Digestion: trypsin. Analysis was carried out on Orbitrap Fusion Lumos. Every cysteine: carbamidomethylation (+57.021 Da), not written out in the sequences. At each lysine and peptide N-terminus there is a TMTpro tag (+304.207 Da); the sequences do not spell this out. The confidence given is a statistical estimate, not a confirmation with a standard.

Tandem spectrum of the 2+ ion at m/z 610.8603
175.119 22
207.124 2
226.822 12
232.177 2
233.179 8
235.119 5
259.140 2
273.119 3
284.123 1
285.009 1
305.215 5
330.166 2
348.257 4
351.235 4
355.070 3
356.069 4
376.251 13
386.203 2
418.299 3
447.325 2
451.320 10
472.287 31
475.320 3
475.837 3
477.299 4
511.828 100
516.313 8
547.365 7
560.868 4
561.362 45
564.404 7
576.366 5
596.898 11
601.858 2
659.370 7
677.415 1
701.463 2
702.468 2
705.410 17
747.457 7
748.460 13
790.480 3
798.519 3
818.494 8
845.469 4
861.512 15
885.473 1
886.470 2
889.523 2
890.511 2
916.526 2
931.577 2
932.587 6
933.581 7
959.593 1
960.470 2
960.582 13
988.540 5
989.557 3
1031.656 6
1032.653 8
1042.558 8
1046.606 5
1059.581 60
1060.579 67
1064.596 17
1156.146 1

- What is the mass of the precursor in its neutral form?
  The neutral mass is 1219.706 Da, from (m/z − 1.00728) × 2.

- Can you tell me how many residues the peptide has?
  Residues: 8.

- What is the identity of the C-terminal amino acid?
  Residue: arginine (R).

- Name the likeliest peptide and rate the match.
  ATVELLN[+0.9840]R (0.99)

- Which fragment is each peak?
  175.12: y1 | 273.12: y2-17 | 305.22: whole tag | 348.26: a1 | 376.25: b1 | 386.20: y3-17 | 477.30: b2 | 516.31: y4 | 576.37: b3 | 601.86: prec-18^2+ | 677.42: a4 | 705.41: b4 | 818.49: b5 | 845.47: y7 | 931.58: b6 | 1046.61: b7

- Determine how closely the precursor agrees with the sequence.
  The m/z calculates to 610.8621, so the error is -3.0 ppm.

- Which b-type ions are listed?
  b1, b2, b3, b4, b5, b6 and b7.

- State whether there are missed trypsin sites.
  None were missed.